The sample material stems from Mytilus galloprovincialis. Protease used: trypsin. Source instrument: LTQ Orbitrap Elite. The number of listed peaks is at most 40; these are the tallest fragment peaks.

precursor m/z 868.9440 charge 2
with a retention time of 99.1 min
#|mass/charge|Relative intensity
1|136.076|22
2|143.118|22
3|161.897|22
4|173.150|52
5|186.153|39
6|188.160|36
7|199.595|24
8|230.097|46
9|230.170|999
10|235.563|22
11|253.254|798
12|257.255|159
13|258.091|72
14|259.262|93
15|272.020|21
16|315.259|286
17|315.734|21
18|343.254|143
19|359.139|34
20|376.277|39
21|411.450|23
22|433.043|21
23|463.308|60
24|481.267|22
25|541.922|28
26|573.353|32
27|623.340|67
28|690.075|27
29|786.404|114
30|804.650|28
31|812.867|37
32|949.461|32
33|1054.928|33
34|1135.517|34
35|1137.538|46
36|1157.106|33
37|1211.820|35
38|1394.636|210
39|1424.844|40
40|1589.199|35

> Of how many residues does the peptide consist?
It contains 10 residues.

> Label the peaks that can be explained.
{"136.076": "immonium Y", "230.170": "cleaved tag", "315.259": "a1+", "343.254": "b1+", "359.139": "PC(+57.02)T internal", "376.277": "y1+", "463.308": "y2+", "623.340": "y3+", "786.404": "y4+", "949.461": "y5+", "1137.538": "y7+", "1394.636": "y9+"}

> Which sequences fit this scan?
(+229.16)-IPC(+57.02)TSYYC(+57.02)SK(+229.16) (confident, 99%)

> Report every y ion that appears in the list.
y1, y2, y3, y4, y5, y7 and y9.